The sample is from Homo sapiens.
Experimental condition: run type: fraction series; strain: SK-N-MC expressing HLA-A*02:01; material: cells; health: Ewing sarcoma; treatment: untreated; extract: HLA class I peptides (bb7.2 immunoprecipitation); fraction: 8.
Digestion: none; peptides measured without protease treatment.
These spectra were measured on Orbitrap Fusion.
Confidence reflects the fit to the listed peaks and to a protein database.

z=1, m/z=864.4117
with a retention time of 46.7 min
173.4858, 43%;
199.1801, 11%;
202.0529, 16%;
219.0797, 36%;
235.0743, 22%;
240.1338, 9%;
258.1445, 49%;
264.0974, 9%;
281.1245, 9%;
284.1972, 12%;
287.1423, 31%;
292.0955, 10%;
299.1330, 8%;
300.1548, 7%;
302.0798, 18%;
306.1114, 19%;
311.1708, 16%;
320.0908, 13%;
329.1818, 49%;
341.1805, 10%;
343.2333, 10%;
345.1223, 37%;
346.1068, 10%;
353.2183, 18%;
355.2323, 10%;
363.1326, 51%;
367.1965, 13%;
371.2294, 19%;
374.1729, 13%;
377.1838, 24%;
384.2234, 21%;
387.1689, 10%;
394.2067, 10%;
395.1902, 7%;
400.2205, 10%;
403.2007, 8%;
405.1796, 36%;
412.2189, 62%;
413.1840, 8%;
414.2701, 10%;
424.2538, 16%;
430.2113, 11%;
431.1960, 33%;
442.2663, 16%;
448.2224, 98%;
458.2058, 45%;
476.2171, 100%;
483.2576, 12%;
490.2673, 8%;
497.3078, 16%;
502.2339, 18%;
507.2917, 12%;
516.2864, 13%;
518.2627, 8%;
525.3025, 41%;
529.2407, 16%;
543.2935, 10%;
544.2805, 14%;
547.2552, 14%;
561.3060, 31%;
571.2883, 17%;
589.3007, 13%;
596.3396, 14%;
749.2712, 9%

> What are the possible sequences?
  AM[Oxidation]SGLIADA - confident, 99%

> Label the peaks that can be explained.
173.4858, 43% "unassigned";
199.1801, 11% "unassigned";
202.0529, 16% "unassigned";
219.0797, 36% "b2";
235.0743, 22% "unassigned";
240.1338, 9% "int SGL-H2O";
258.1445, 49% "int SGL";
264.0974, 9% "unassigned";
281.1245, 9% "unassigned";
284.1972, 12% "int GLI";
287.1423, 31% "unassigned";
292.0955, 10% "int M[Oxidation]SG";
299.1330, 8% "b4-CH4SO";
300.1548, 7% "int IAD";
302.0798, 18% "unassigned";
306.1114, 19% "b3";
311.1708, 16% "unassigned";
320.0908, 13% "unassigned";
329.1818, 49% "unassigned";
341.1805, 10% "unassigned";
343.2333, 10% "unassigned";
345.1223, 37% "b4-H2O";
346.1068, 10% "unassigned";
353.2183, 18% "unassigned";
355.2323, 10% "int GLIA";
363.1326, 51% "b4";
367.1965, 13% "unassigned";
371.2294, 19% "int SGLI";
374.1729, 13% "unassigned";
377.1838, 24% "unassigned";
384.2234, 21% "unassigned";
387.1689, 10% "unassigned";
394.2067, 10% "unassigned";
395.1902, 7% "unassigned";
400.2205, 10% "unassigned";
403.2007, 8% "unassigned";
405.1796, 36% "int M[Oxidation]SGL";
412.2189, 62% "b5-CH4SO";
413.1840, 8% "unassigned";
414.2701, 10% "unassigned";
424.2538, 16% "unassigned";
430.2113, 11% "unassigned";
431.1960, 33% "unassigned";
442.2663, 16% "unassigned";
448.2224, 98% "a5";
458.2058, 45% "b5-H2O";
476.2171, 100% "b5";
483.2576, 12% "unassigned";
490.2673, 8% "unassigned";
497.3078, 16% "unassigned";
502.2339, 18% "unassigned";
507.2917, 12% "unassigned";
516.2864, 13% "unassigned";
518.2627, 8% "unassigned";
525.3025, 41% "b6-CH4SO";
529.2407, 16% "unassigned";
543.2935, 10% "unassigned";
544.2805, 14% "unassigned";
547.2552, 14% "unassigned";
561.3060, 31% "a6";
571.2883, 17% "b6-H2O";
589.3007, 13% "b6";
596.3396, 14% "b7-CH4SO";
749.2712, 9% "unassigned"

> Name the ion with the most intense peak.
Peak at m/z 476.2171, assigned b5: the first 5 residues (AMSGL), charge 1+.

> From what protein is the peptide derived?
Proteasome subunit alpha type-5 (PSMA5, P28066), residues 77 to 85.

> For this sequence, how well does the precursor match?
The calculated value is m/z 864.4131, and the resulting error is -1.7 ppm.

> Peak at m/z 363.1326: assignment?
At m/z 363.1326 the ion is b4, which denotes the first 4 residues (AMSG), charge 1+.